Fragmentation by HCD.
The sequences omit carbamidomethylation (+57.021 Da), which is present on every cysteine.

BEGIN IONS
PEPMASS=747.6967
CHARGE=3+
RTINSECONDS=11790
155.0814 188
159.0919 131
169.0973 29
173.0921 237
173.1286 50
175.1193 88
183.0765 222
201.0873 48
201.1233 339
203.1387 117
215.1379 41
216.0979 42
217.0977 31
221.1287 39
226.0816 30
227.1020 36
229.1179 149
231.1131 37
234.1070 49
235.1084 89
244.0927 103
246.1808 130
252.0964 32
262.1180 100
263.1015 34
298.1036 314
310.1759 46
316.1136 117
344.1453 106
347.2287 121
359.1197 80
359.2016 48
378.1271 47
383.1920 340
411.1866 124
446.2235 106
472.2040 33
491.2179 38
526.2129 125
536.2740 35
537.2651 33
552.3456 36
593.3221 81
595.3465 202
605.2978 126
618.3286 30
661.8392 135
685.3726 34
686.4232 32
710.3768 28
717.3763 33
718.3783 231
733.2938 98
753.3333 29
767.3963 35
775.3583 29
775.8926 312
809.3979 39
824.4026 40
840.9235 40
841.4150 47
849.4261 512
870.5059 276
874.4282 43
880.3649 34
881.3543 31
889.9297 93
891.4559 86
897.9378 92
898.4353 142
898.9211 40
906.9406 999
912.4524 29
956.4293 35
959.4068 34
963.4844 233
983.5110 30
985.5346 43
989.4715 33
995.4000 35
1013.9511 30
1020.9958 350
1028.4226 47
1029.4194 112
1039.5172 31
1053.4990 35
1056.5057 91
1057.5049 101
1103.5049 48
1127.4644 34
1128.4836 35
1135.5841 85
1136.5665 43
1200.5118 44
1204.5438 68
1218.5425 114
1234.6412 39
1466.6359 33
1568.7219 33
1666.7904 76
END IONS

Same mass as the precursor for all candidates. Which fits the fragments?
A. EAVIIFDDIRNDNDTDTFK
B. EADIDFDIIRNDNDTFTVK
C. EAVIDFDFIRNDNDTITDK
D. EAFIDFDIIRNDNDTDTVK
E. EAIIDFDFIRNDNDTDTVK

Candidate B: EADIDFDIIRNDNDTFTVK. The counts of b and y ions that match are 3 for A, 15 for B, 4 for C, 5 for D and 5 for E.

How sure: high
Fragment matches:
  246.1808 y2 +VK
  347.2287 y3 +T
  595.3465 y5 +TF
  710.3768 y6 +D
  605.2978 y10^2
  661.8392 y11^2 +I
  718.3783 y12^2 +I
  775.8926 y13^2 +D
  849.4261 y14^2 +F
  906.9406 y15^2 +D
  963.4844 y16^2 +I
  1020.9958 y17^2 +D
  1056.5057 y18^2 +A
  201.0873 b2 +EA
  316.1136 b3 +D
  840.9235 y14-17^2
  897.9378 y15-18^2
  898.4353 y15-17^2
  183.0765 b2-18
  298.1036 b3-18
  411.1866 b4-18
  526.2129 b5-18
  173.0921 a2
  173.1286 internal TV-28
  201.1233 internal TV
  229.1179 internal DI
  235.1084 internal DF-28
  263.1015 internal DF
  344.1453 internal DID
  378.1271 internal DFD